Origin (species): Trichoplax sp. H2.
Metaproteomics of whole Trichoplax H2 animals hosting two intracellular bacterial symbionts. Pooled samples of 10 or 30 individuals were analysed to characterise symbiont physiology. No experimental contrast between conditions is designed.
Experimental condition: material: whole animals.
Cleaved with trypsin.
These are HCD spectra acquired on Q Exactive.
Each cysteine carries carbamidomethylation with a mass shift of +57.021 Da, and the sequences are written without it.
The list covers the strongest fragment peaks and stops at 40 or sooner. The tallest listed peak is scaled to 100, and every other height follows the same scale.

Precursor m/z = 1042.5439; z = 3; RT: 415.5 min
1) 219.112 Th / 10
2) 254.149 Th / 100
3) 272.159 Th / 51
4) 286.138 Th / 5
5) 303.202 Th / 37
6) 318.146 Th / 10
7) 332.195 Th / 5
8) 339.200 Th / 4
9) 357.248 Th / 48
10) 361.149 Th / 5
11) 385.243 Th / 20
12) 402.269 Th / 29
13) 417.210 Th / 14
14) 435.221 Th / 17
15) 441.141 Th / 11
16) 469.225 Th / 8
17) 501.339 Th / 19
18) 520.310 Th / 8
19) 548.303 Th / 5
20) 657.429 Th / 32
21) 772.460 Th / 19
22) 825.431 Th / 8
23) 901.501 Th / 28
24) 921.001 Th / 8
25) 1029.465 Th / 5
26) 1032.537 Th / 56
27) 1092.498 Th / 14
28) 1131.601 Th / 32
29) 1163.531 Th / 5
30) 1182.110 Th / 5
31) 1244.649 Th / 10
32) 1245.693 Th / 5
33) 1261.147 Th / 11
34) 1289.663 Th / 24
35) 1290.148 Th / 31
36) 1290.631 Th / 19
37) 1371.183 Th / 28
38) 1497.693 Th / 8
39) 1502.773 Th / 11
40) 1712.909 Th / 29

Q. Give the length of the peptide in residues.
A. It has 29 residues.

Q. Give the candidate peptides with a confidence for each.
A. LSAIYGGTYMLDKPIEELVMEN(deam)GVVVGVK
Assignment confidence: high

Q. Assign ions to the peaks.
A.
- b3-H2O, 254.149
- b3, 272.159
- y3, 303.202
- a4, 357.248
- b4, 385.243
- y4, 402.269
- internal-SAIY, 435.221
- internal-PIEE, 469.225
- y5, 501.339
- a5, 520.310
- b5, 548.303
- y7, 657.429
- y8, 772.460
- y9, 901.501
- y17(2+), 921.001
- y10, 1032.537
- y11, 1131.601
- y21(2+), 1182.110
- y23(2+), 1261.147
- y24(2+), 1289.663
- y25(2+), 1371.183
- y14, 1502.773
- y16, 1712.909

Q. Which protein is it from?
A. Rab GDP dissociation inhibitor (TRIADDRAFT_35792, B3RUT3, Trichoplax adhaerens), residues 240 to 268.